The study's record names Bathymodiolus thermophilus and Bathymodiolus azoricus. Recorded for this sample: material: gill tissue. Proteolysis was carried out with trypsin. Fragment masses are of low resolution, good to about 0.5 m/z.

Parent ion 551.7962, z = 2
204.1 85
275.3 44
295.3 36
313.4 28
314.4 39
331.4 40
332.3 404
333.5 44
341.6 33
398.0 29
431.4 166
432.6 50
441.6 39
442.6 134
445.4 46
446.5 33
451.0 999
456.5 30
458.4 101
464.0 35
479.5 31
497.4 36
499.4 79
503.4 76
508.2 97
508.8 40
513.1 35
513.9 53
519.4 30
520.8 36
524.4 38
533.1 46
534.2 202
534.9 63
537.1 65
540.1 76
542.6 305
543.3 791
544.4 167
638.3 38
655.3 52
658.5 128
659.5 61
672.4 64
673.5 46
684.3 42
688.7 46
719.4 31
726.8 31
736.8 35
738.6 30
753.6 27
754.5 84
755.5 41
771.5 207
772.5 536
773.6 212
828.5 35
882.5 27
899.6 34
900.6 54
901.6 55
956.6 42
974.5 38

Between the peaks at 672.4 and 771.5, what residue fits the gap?
A residue mass of 99.1, that of valine (V), matches the observed gap of 99.1.

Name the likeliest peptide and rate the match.
1) SDKNNLVGAGK 0.99

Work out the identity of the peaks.
204.1 = y2 | 275.3 = y3 | 332.3 = y4 | 431.4 = y5 | 432.6 = y5 M+1 | 445.4 = b4 | 451.0 = y9++ | 508.2 = y10++ | 542.6 = prec-H2O++ | 544.4 = y6 | 655.3 = b6-NH3 | 658.5 = y7 | 659.5 = y7 M+1 | 672.4 = b6 | 754.5 = b7-NH3 or y8-H2O | 771.5 = b7 | 772.5 = y8 | 773.6 = y8 M+1 | 828.5 = b8 | 882.5 = b9-NH3 | 899.6 = b9 | 900.6 = y9 | 956.6 = b10

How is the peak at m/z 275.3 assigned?
m/z 275.3 is y3: the last 3 residues (AGK), charge 1+.

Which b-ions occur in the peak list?
b4, b6, b7, b8, b9 and b10.

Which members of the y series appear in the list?
y2, y3, y4, y5, y6, y7, y8, y9 and y10.

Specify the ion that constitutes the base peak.
Peak at m/z 451.0, assigned y9++: the last 9 residues (KNNLVGAGK), charge 2+.